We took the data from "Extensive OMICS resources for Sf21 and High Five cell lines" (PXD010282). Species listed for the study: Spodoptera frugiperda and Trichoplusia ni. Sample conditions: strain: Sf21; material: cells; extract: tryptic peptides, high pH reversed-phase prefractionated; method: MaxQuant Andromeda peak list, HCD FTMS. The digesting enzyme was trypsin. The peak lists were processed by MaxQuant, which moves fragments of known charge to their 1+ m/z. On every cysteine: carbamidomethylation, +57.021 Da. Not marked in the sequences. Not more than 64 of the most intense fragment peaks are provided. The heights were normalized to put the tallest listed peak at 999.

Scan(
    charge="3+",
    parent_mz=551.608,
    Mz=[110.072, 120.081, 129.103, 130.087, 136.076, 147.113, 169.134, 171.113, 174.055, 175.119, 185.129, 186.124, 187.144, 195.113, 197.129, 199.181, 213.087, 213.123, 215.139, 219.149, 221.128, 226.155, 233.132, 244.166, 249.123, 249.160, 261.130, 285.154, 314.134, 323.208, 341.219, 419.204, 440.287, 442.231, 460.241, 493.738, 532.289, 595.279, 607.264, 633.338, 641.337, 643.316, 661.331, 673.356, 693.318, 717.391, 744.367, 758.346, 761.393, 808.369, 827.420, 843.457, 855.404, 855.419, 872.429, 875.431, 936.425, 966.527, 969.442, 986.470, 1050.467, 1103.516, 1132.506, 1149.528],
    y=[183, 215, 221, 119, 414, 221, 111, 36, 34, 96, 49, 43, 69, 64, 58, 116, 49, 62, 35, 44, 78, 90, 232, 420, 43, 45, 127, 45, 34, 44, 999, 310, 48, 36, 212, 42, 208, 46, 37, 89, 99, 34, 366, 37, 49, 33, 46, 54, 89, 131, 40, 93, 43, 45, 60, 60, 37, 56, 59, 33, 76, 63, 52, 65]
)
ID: RFDLEM[+15.9949]QNYVPPK 0.99
PTMs: oxidation on M6
Calculated monoisotopic mass: 1651.8028 Da
Bond coverage: 10 of 12
Order not fixed by the main ion series: R1-D3
Ion assignments:
ion	m/z
y3+	341.219
y2+	244.166
Imm-Y	136.076
b5+	661.331
b3+	419.204
y1+	147.113
y1-H2O+	129.103
Imm-F	120.081
b4+	532.289
b6+	808.369
y1-NH3+	130.087
internal VP-CO	169.134
y2-H2O+	226.155
a5+	633.338
b8+	1050.467
b9-CH4SO+	1149.528
internal PP	195.113
y9-H2O+	1103.516
b7-CH4SO+	872.429
internal VP	197.129
y4+	440.287
b6-CH4SO+	744.367
y3-H2O+	323.208
b9++	607.264
b7+	936.425
y3++	171.113
b5-H2O+	643.316
y6+	717.391
b8-CH4SO+	986.470